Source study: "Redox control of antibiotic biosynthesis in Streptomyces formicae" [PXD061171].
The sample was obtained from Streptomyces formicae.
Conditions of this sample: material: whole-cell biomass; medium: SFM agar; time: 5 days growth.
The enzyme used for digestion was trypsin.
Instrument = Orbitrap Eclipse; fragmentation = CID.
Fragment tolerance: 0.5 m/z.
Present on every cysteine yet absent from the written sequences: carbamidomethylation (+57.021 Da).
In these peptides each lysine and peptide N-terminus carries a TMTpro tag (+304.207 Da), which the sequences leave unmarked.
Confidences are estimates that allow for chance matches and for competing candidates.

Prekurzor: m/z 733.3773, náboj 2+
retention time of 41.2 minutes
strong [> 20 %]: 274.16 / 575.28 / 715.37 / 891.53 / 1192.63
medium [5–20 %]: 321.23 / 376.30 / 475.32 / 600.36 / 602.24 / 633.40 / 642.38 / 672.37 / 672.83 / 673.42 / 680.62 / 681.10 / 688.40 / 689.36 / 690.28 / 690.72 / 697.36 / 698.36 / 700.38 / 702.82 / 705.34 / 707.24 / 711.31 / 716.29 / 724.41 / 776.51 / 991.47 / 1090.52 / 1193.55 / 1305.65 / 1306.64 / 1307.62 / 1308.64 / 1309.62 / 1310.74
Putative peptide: AVATEDGEDVR
Conf.: 0.99
PTMs: only the fixed ones | Molecular formula: C54[13C]7H101N15[15N]2O24 | Monoisotopic mass: 1464.7381 Da | Precursor mass error: +1.3 ppm | Matched intensity: 42% | Bond coverage: 5 of 10 | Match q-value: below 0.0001 | Observed mass: 1464.740 Da | Stretches of unproven order: A3-E5, G7-D9, V10-R11
Fragment matches: 274.16 (y2), 376.30 (b1), 475.32 (b2), 575.28 (y5), 672.37 (y6-18), 724.41 (precursor-18^2+), 776.51 (b5), 891.53 (b6), 991.47 (y9), 1090.52 (y10), 1192.63 (b9), 1193.55 (b9 isotope)